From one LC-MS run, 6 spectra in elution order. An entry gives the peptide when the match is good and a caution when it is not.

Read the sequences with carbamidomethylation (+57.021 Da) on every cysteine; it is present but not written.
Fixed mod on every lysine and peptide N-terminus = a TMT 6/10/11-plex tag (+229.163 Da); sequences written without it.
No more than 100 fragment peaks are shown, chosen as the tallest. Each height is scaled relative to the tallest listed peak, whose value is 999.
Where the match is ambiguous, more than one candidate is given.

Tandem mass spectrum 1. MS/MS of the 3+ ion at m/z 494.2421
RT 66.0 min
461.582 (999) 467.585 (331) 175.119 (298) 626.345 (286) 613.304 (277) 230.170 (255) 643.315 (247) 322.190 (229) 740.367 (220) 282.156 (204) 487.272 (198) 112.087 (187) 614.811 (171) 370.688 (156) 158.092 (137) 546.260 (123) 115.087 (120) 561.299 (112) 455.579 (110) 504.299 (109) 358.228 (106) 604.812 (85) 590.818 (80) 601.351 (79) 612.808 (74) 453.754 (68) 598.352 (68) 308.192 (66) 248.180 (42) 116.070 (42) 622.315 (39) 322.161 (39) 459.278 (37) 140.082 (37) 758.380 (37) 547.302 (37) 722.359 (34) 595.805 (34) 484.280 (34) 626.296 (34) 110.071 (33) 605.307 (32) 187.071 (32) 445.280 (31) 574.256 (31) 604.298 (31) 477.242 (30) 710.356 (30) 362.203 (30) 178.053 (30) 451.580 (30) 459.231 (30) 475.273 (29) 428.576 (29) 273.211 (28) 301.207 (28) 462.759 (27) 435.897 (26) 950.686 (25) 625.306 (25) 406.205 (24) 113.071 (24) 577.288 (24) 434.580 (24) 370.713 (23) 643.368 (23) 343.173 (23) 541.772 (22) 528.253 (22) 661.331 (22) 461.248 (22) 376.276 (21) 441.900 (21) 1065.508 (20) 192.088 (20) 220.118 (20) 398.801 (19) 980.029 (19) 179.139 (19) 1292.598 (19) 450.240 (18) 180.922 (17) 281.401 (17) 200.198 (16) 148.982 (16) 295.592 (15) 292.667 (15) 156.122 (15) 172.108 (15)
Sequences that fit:
1) AGERPPS[Phospho]ASGSR (prob. 98%)
Elemental formula: C54[13C]4H99N19[15N]O23P | Calculated mass: 1479.7034 Da | Source protein: SAM domain-containing protein (CHLRE_01g004550v5, A0A2K3E531) | Residues the ladder does not order: P6-S7, S9-S11
Identified fragments: 112.09 -> imm R-NH3; 158.09 -> y1-NH3; 175.12 -> y1; 187.07 -> internal GE; 230.17 -> intact tag; 273.21 -> a1; 301.21 -> b1; 322.16 -> y7-H3PO4^2+; 322.19 -> b4^2+; 343.17 -> internal GER; 358.23 -> b2; 362.20 -> b5-NH3^2+; 370.69 -> y8-H3PO4^2+; 370.71 -> b5^2+; 406.21 -> y4; 453.75 -> b7-H3PO4^2+; 459.23 -> y5-H2O; 459.28 -> a3; 461.58 -> parent-H3PO4^3+; 477.24 -> y5; 487.27 -> b3; 541.77 -> y11-H3PO4^2+; 546.26 -> y6-H3PO4; 561.30 -> b10-H3PO4^2+; 604.81 -> b11-H3PO4^2+; 626.35 -> b4-NH3; 643.32 -> y7-H3PO4; 643.37 -> b4; 740.37 -> y8-H3PO4

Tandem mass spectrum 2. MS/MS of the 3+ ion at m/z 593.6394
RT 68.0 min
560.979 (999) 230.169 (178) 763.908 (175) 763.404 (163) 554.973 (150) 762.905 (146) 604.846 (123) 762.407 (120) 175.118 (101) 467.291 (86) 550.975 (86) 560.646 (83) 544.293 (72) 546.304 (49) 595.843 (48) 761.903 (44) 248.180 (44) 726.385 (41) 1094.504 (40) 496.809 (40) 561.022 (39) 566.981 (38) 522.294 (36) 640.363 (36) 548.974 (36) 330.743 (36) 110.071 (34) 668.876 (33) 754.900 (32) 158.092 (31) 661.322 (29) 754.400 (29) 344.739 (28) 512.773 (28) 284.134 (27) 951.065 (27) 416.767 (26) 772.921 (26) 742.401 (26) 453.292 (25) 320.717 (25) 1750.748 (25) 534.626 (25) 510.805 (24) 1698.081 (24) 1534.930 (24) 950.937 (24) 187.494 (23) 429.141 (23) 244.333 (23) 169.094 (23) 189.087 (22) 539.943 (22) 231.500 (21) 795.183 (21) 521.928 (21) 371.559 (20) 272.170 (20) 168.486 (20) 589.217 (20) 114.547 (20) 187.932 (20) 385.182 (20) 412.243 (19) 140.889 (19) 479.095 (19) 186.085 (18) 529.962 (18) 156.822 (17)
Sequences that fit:
1) KTSGTSTSATGS[Phospho]R (prob. 50%)
2) KTSGTSTSAT[Phospho]GSR (prob. 25%)
3) KTSGTSTS[Phospho]ATGSR (prob. 10%)
4) KTSGTST[Phospho]SATGSR (prob. 5%)
Source protein: Cilia- and flagella-associated protein 206 (CHLRE_04g230340v5, A0A2K3DUY6)
Identified fragments for the first candidate: 158.09 -> y1-NH3; 175.12 -> y1; 230.17 -> intact tag; 344.74 -> b2^2+; 416.77 -> b4^2+; 467.29 -> b5^2+; 510.81 -> b6^2+; 560.98 -> parent-H3PO4^3+; 595.84 -> b8-H2O^2+; 604.85 -> b8^2+; 640.36 -> b9^2+; 661.32 -> y7-H3PO4; 1094.50 -> y12-H3PO4

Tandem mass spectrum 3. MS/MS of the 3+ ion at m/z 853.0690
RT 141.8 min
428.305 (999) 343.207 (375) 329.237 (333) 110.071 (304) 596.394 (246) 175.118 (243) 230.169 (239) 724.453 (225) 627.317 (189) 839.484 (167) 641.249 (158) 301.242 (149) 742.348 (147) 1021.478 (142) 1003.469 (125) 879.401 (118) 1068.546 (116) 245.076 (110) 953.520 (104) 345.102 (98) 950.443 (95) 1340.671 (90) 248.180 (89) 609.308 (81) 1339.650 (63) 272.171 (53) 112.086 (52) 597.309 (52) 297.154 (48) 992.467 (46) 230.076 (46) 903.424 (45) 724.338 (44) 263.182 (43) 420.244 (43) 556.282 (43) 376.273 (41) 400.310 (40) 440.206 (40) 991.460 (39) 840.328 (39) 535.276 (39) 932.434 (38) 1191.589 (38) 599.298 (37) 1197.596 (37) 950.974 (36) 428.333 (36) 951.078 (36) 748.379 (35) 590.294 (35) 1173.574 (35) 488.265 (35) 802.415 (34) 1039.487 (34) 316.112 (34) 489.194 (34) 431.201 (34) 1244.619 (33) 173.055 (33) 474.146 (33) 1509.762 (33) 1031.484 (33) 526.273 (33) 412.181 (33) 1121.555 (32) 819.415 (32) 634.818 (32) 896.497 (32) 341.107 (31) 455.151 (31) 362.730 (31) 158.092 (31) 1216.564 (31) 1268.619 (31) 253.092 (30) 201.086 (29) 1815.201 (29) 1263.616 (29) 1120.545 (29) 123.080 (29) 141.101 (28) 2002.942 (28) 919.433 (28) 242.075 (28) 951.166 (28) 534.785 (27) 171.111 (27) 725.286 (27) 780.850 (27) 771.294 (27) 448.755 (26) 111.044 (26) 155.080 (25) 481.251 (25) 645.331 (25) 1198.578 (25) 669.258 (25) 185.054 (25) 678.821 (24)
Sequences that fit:
1) VVPAQDGGDEAAVAAHDAGSS[Phospho]PAR (prob. 95%)
2) VVPAQDGGDEAAVAAHDAGS[Phospho]SPAR (prob. 5%)
Elemental formula: C100[13C]4H167N31[15N]O41P | Calculated mass: 2556.1809 Da | Source protein: PF6 protein (CHLRE_10g434400v5, Q9ATK5) | Residues the ladder does not order: P3-A4, V13-A14, A18-S21, P22-A23
Identified fragments for the first candidate: 110.07 -> imm H; 112.09 -> imm R-NH3; 158.09 -> y1-NH3; 171.11 -> internal AV; 173.06 -> internal DG; 175.12 -> y1; 201.09 -> internal EA; 230.08 -> internal DGG; 230.17 -> intact tag; 245.08 -> internal DE; 253.09 -> internal HD; 297.15 -> internal PAQ; 301.24 -> a1; 316.11 -> internal DEA; 329.24 -> b1; 343.21 -> y3; 345.10 -> internal DGGD; 400.31 -> a2; 412.18 -> internal PAQD; 428.31 -> b2; 440.21 -> y9-H3PO4^2+; 489.19 -> y9^2+; 556.28 -> y6-H3PO4; 596.39 -> b4; 627.32 -> y7-H3PO4; 724.45 -> b5; 725.29 -> y7; 742.35 -> y8-H3PO4; 839.48 -> b6; 840.33 -> y8; 879.40 -> y9-H3PO4; 896.50 -> b7; 950.44 -> y10-H3PO4; 953.52 -> b8; 1021.48 -> y11-H3PO4; 1068.55 -> b9; 1120.55 -> y12-H3PO4; 1121.56 -> y12-H3PO4 iso1; 1191.59 -> y13-H3PO4; 1197.60 -> b10; 1268.62 -> b11; 1339.65 -> b12; 1509.76 -> b14

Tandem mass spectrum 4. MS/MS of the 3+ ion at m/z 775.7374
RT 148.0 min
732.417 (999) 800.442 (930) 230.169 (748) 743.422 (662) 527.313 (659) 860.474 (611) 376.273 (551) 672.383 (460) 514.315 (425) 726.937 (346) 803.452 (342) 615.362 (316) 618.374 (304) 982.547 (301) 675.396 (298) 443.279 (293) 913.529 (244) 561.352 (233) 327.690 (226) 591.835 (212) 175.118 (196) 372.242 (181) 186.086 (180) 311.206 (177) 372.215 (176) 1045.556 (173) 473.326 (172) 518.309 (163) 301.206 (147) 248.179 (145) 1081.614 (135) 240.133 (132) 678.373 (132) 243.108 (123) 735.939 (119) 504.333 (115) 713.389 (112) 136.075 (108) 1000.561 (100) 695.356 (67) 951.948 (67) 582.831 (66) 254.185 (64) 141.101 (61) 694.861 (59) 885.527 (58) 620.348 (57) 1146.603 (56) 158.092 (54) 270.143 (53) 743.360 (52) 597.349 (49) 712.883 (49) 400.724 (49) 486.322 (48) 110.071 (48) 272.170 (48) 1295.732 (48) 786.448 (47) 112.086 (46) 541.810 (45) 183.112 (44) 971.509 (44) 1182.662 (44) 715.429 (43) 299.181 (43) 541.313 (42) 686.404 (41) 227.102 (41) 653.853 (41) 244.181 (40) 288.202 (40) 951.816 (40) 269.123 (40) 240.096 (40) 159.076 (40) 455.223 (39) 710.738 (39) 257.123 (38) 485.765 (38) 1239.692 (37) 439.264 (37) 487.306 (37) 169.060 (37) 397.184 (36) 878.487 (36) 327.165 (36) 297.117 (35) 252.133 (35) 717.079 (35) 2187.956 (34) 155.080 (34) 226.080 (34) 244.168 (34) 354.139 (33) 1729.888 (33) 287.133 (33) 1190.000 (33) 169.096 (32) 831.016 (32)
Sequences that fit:
1) AAAATGAGLS[Phospho]VTGQGAGGGGQK (prob. 98%)
Elemental formula: C88[13C]8H164N27[15N]2O35P | Calculated mass: 2324.1891 Da | Source protein: Dynein regulatory complex subunit 2 (DRC2, A8JB22) | Residues the ladder does not order: S10-V11, G13-Q14
Identified fragments: 158.09 -> internal GQ-CO; 159.08 -> internal TG; 186.09 -> internal GQ; 230.17 -> intact tag; 243.11 -> internal GQG; 257.12 -> internal QGA; 269.12 -> internal TGQ-H2O; 287.13 -> internal TGQ; 301.21 -> b1; 372.24 -> b2; 376.27 -> y1; 443.28 -> b3; 486.32 -> y2-H2O; 487.31 -> y2-NH3; 504.33 -> y2; 514.32 -> b4; 561.35 -> y3; 597.35 -> b5-H2O; 615.36 -> b5; 618.37 -> y4; 672.38 -> b6; 675.40 -> y5; 715.43 -> a7; 732.42 -> y6; 743.42 -> b7; 800.44 -> b8; 803.45 -> y7; 860.47 -> y8; 885.53 -> a9; 913.53 -> b9; 971.51 -> y9-NH3; 982.55 -> b10-H3PO4; 1045.56 -> y10; 1081.61 -> b11-H3PO4; 1146.60 -> y11; 1182.66 -> b12-H3PO4; 1239.69 -> b13-H3PO4

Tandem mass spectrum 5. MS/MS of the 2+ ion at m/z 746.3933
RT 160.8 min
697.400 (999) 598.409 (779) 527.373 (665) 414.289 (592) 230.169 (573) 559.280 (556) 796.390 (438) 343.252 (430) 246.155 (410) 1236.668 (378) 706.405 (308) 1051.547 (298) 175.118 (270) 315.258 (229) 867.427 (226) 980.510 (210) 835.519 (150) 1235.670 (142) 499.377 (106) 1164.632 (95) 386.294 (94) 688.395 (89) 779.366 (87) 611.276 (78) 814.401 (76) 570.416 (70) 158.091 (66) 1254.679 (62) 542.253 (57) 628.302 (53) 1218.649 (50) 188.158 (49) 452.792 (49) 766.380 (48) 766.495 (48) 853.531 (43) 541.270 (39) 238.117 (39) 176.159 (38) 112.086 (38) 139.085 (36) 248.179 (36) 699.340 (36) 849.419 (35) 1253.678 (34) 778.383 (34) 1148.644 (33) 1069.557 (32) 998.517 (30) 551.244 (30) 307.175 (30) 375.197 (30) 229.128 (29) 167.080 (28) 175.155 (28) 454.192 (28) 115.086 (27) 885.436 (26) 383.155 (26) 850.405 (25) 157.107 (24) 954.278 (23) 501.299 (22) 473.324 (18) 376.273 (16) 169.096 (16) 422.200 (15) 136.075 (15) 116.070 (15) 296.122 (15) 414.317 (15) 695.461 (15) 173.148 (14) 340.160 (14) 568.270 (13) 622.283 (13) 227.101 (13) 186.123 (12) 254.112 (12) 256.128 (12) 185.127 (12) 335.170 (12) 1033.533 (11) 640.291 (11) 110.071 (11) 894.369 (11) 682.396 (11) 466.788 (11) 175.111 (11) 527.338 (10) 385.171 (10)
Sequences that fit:
1) LALAPAS[Phospho]PSEAR (prob. 99%)
Elemental formula: C59[13C]4H108N16[15N]O22P | Calculated mass: 1490.7697 Da | Residues the ladder does not order: P8-S9
Identified fragments: 112.09 -> imm R-NH3; 157.11 -> y1-H2O; 158.09 -> y1-NH3; 169.10 -> internal AP; 175.12 -> y1; 185.13 -> internal AL; 229.13 -> y2-NH3; 230.17 -> intact tag; 246.16 -> y2; 315.26 -> a1; 343.25 -> b1; 375.20 -> y3; 385.17 -> internal PSEA; 386.29 -> a2; 414.29 -> b2; 499.38 -> a3; 527.37 -> b3; 541.27 -> y5-H2O; 542.25 -> y5-NH3; 559.28 -> y5; 570.42 -> a4; 598.41 -> b4; 628.30 -> y6-H3PO4; 695.46 -> b5; 697.40 -> parent-H3PO4^2+; 699.34 -> y7-H3PO4; 766.50 -> b6; 796.39 -> y8-H3PO4; 835.52 -> b7-H3PO4; 867.43 -> y9-H3PO4; 894.37 -> y8; 980.51 -> y10-H3PO4; 1051.55 -> y11-H3PO4; 1148.64 -> b10-H3PO4

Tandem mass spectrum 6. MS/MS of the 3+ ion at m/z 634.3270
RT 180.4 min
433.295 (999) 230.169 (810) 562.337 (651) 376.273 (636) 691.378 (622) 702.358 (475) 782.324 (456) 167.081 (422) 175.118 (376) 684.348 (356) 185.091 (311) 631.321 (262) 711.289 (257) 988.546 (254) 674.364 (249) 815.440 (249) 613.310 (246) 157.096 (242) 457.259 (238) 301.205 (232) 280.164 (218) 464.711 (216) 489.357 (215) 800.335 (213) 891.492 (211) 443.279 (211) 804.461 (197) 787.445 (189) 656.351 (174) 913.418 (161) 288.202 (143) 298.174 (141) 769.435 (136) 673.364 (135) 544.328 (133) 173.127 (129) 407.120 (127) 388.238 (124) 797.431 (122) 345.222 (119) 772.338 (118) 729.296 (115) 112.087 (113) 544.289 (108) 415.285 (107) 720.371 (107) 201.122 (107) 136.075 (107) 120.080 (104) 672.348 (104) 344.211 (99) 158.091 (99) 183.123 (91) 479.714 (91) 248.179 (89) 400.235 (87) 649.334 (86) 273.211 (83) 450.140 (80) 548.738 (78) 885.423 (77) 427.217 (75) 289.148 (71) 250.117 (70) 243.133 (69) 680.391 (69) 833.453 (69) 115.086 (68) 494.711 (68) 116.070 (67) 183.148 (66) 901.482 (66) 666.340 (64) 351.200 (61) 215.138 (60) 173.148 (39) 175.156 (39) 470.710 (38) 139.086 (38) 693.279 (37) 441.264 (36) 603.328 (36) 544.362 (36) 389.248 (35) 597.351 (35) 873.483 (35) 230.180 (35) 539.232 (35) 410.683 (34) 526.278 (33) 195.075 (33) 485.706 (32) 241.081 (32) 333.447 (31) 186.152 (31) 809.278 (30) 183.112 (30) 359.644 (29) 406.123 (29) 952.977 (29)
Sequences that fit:
1) ASS[Phospho]SSALPSLEEGK (prob. 80%)
2) ASSS[Phospho]SALPSLEEGK (prob. 20%)
Source protein: Uncharacterized protein (CHLRE_03g185150v5, A8IRJ4)
Identified fragments for the first candidate: 157.10 -> internal PS-CO; 167.08 -> internal PS-H2O; 173.13 -> internal SL-CO; 183.11 -> internal SL-H2O; 185.09 -> internal PS; 201.12 -> internal SL; 215.14 -> internal LE-CO; 230.17 -> intact tag; 243.13 -> internal LE; 273.21 -> a1; 280.16 -> internal LPS-H2O; 298.17 -> internal LPS; 301.21 -> b1; 376.27 -> y1; 388.24 -> b2; 415.29 -> y2-H2O; 427.22 -> internal PSLE; 433.30 -> y2; 457.26 -> b3-H3PO4; 544.29 -> b4-H3PO4; 544.33 -> y3-H2O; 562.34 -> y3; 631.32 -> b5-H3PO4; 673.36 -> y4-H2O; 691.38 -> y4; 702.36 -> b6-H3PO4; 711.29 -> b5-H2O; 729.30 -> b5; 772.34 -> a6; 782.32 -> b6-H2O; 800.34 -> b6; 804.46 -> y5; 815.44 -> b7-H3PO4; 873.48 -> y6-H2O; 885.42 -> a7; 891.49 -> y6; 913.42 -> b7; 988.55 -> y7

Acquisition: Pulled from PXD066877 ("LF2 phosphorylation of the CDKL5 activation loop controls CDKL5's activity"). The sample was taken from Chlamydomonas reinhardtii. Sample details: method: TMT 6-plex, Q Exactive Plus. The proteins were cleaved with trypsin. Fragmentation: HCD.